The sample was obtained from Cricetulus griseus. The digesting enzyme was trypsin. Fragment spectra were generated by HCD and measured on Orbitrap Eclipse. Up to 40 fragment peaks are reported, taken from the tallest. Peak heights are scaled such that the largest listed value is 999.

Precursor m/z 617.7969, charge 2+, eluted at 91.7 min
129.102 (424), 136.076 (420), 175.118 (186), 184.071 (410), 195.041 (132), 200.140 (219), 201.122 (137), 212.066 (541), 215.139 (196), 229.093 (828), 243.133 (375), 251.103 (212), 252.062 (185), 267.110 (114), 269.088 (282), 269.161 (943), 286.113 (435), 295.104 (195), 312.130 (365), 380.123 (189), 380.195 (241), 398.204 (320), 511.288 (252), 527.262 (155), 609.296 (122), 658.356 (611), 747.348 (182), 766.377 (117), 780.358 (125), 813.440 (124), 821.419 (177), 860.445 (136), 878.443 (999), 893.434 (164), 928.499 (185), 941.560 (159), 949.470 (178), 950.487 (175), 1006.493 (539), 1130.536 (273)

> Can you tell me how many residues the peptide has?
It has 11 residues.

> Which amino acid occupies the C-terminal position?
The residue is leucine or isoleucine (L/I).

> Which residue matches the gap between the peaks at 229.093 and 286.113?
They sit 57.020 apart, and that matches glycine (G) (residue mass 57.021).

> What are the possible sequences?
NNGAGYFLEHL - high, 99%

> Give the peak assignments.
136.076 imm. Y
212.066 b2-NH3
215.139 internal LE-CO
229.093 b2
243.133 internal LE
267.110 internal EH
269.088 b3-NH3
269.161 y2
286.113 b3
380.195 y3-H2O
398.204 y3
511.288 y4
527.262 internal FLEH
658.356 y5
821.419 y6
878.443 y7
949.470 y8
1006.493 y9

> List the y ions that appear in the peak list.
y2, y3, y4, y5, y6, y7, y8 and y9.

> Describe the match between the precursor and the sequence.
With a calculated m/z of 617.7962, the error comes to +1.1 ppm.

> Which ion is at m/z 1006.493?
The peak at m/z 1006.493 comes from y9, that is, the last 9 residues (GAGYFLEHL), charge 1+.